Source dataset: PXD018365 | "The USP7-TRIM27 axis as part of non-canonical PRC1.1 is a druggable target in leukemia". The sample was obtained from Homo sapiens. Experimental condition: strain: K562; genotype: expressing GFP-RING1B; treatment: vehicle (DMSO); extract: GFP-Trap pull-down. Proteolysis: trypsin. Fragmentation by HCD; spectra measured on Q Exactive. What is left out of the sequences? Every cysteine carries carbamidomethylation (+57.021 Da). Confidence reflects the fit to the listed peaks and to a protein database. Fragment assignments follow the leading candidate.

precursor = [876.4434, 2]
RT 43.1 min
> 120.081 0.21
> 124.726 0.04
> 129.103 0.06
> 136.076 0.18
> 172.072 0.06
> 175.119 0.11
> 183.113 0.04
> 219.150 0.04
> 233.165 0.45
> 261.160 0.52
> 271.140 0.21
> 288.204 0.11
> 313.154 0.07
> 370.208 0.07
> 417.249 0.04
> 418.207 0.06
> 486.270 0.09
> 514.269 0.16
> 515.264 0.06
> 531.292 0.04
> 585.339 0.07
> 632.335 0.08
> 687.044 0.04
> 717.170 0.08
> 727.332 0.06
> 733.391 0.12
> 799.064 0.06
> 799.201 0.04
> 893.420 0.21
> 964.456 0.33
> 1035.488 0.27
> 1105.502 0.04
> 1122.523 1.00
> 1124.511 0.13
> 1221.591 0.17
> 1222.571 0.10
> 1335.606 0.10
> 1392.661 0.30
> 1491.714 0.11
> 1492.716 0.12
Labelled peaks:
immonium F: 120.081
GN internal: 172.072
y1: 175.119
a2: 233.165
b2: 261.160
VGN internal: 271.140
y2: 288.204
VGNV internal: 370.208
b4: 417.249
FVGN internal: 418.207
b5-NH3: 514.269
b5: 531.292
y5: 632.335
y6: 733.391
y7: 893.420
y8: 964.456
y9: 1035.488
y10-NH3: 1105.502
y10: 1122.523
y11: 1221.591
y13: 1392.661
y14: 1491.714
y14 isotope: 1492.716
Top hit: IFVGNVSAACTSQELR
Estimated confidence: very strong
Precursor mass error: +2.9 ppm
Explained intensity: 79%
Bond coverage: 12 of 15
Protein: RNA-binding protein 14 (RBM14, Q96PK6)
Species: Homo sapiens
Neutral mass: 1750.872 Da